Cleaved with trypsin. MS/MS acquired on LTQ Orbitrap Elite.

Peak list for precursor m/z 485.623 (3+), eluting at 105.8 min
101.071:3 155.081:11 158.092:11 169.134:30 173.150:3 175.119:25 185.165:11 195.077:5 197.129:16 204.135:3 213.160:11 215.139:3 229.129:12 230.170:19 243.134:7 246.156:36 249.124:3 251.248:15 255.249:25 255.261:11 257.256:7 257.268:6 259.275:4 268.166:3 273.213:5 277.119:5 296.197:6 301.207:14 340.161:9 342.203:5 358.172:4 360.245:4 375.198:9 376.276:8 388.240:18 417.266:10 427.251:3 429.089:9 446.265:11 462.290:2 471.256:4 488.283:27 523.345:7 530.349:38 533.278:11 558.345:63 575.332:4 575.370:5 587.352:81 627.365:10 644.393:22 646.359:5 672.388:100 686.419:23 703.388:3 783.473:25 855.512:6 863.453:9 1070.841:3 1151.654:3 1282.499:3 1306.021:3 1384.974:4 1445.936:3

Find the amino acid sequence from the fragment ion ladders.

Precursor m/z 485.623, charge 3+, neutral mass 1453.847 Da.

With water plus a proton (19.018) as the starting point, the y ladder from the C-terminus reads:
y1 175.119: +156.101 = R
y2 246.156: +71.037 = A
y3 375.198: +129.042 = E
y4 488.283: +113.085 = L/I
y5 587.352: +99.069 = V
y6 686.419: +99.067 = V
y7 783.473: +97.054 = P
The gap from the last y ion to the whole peptide (MH+) is 671.38, which corresponds to a gap of unknown composition

b series read N-terminus first; origin at a proton (1.007):
b1 301.207: +300.200 = A with the terminal +229.16
b2 388.240: +87.033 = S
b4 558.345: +170.105 = a mass that would fit A + V, or G + L/I
b5 672.388: +114.043 = N

What the steps support is [TMT6plex]-AS<170.105>NPVVLEAR; they leave the rest open. L is written for L/I.

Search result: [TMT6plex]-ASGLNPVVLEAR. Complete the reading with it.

170.105: GL, 170.106 by calculation
Its calculated mass is 1453.846 Da, and the precursor gives 1453.847.

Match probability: 99%
Annotation:
158.092 → y1-NH3
169.134 → internal PV-CO
175.119 → y1
185.165 → internal VL-CO
197.129 → internal PV
213.160 → internal VL
215.139 → internal LE-CO
229.129 → y2-NH3
230.170 → cleaved tag
243.134 → internal LE
246.156 → y2
273.213 → a1
296.197 → internal PVV
301.207 → b1
342.203 → internal VLE
358.172 → y3-NH3
360.245 → a2
375.198 → y3
388.240 → b2
417.266 → a3
427.251 → b3-H2O
471.256 → y4-NH3
488.283 → y4
530.349 → a4
558.345 → b4
587.352 → y5
644.393 → a5
672.388 → b5
686.419 → y6
783.473 → y7